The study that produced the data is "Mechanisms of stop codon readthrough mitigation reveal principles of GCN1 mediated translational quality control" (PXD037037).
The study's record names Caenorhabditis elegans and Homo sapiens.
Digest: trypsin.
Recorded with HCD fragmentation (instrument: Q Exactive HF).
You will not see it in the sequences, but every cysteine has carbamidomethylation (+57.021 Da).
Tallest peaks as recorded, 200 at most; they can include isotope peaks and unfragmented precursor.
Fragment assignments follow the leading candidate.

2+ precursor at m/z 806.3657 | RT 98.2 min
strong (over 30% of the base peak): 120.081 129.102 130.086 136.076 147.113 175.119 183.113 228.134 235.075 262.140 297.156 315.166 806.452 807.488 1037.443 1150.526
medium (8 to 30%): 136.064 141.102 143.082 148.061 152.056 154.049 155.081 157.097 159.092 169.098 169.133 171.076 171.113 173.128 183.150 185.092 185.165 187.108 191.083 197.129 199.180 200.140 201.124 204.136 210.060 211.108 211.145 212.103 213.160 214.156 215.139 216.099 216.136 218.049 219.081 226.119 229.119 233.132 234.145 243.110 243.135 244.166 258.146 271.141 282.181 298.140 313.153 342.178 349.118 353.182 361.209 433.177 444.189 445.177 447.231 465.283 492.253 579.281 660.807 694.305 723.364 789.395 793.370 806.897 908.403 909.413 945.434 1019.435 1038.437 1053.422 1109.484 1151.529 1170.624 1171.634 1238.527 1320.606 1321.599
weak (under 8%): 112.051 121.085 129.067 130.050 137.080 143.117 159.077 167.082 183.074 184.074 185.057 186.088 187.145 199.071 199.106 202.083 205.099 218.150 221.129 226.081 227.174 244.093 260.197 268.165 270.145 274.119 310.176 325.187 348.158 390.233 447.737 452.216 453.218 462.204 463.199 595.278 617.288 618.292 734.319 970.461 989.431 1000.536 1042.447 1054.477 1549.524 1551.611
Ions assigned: y1-H2O (129.102) | y1-NH3 (130.086) | y1 (147.113) | a2 (200.140) | b2-NH3 (211.108) | b2 (228.134) | y2 (262.140) | b3-H2O (297.156) | b3-NH3 (298.140) | b3 (315.166) | int SM[+15.9949]I (348.158) | int NSM[+15.9949] (349.118) | y3 (361.209) | int VDSM (433.177) | b4-H2O (444.189) | b4-NH3 (445.177) | b4 (462.204) | y4 (492.253) | y5 (579.281) | y6 (694.305) | y7 (793.370) | y8 (908.403) | y8 13C (909.413) | y9-H2O (1019.435) | y9 (1037.443) | y9 13C (1038.437) | y10 (1150.526) | y10 13C (1151.529) | y12-CH4SO (1320.606) | y12-CH4SO 13C (1321.599)
Peptide candidates:
1. LNSM[+15.9949]IEDVDSMVDK - very high
Modified residues: oxidation on M4
Chemical formula: C65H110N16O27S2
Theoretical neutral mass: 1610.7168 Da
Error: +0.0 ppm
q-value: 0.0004
Source protein: Mitochondrial proton/calcium exchanger protein (letm-1, Q9XVM0)
Location: 562-575
Species: Caenorhabditis elegans
Precursor neutral mass: 1610.717 Da